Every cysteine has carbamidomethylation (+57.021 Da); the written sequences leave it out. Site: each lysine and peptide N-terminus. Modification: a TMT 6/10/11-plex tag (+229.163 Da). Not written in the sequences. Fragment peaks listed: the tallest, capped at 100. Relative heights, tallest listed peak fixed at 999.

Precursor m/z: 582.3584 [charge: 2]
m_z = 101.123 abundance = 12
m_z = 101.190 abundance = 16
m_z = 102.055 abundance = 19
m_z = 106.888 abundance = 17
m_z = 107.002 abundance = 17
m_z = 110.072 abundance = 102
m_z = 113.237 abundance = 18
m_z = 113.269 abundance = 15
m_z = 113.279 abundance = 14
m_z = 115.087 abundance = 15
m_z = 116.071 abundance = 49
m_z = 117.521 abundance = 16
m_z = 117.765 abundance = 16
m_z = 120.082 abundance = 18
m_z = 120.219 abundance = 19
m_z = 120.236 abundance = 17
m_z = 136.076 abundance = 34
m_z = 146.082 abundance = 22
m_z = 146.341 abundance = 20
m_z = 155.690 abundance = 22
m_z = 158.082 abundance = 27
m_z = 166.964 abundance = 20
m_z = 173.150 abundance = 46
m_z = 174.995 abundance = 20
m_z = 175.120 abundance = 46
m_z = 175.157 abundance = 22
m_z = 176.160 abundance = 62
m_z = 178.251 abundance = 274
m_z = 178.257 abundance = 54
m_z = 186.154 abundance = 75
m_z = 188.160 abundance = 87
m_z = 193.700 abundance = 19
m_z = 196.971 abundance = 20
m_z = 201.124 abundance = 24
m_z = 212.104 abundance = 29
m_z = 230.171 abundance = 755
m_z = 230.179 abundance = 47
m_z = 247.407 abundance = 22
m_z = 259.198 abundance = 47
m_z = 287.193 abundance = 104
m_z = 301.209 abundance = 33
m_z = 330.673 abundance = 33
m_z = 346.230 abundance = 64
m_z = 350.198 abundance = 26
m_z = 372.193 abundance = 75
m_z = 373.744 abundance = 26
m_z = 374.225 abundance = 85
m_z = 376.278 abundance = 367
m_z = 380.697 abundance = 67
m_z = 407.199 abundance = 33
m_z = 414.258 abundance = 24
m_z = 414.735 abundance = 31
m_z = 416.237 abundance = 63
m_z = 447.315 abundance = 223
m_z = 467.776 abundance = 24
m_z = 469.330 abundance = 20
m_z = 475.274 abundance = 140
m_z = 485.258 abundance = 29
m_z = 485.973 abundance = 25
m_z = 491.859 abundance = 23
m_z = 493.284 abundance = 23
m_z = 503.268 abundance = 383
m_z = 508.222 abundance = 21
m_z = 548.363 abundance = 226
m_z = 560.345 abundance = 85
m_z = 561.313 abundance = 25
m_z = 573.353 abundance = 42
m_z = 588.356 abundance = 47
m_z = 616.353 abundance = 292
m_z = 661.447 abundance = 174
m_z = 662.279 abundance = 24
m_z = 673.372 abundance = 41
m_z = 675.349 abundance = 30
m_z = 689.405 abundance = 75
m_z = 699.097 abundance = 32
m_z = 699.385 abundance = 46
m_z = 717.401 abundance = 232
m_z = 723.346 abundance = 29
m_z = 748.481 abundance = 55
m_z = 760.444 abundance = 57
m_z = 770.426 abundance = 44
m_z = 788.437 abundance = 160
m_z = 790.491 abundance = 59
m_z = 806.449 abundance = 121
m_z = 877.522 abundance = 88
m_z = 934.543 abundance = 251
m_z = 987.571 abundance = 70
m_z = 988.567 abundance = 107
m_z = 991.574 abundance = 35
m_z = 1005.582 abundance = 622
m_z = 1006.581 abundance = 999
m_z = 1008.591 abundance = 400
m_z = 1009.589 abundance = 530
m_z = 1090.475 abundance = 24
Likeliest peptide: GSELTAK
ID confidence: confident, 99%
Modified residues: only the fixed ones; Mass error: +5.1 ppm; Bonds covered: 6 of 6; Measured neutral mass: 1162.702 Da; Order not shown by the fragments: none
Annotated peaks:
102.06: immonium E
230.17: cleaved tag
259.20: a(1)
287.19: b(1)
346.23: a(2)
374.23: b(2)
376.28: y(1)
447.32: y(2)
475.27: a(3)
485.26: b(3)-H2O
503.27: b(3)
548.36: y(3)
573.35: prec-H2O 2+
588.36: a(4)
616.35: b(4)
661.45: y(4)
689.41: a(5)
699.39: b(5)-H2O
717.40: b(5)
760.44: a(6)
770.43: b(6)-H2O
788.44: b(6)
790.49: y(5)
877.52: y(6)

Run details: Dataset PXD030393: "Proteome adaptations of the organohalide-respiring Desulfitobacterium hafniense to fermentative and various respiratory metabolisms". The sample was sourced from Desulfitobacterium hafniense DCB-2. Sample details: strain: DCB-2; material: cells; extract: OFF-Gel peptide fraction; fraction: 04. Proteolysis: trypsin. MS/MS on Orbitrap Fusion Lumos, fragmentation by HCD.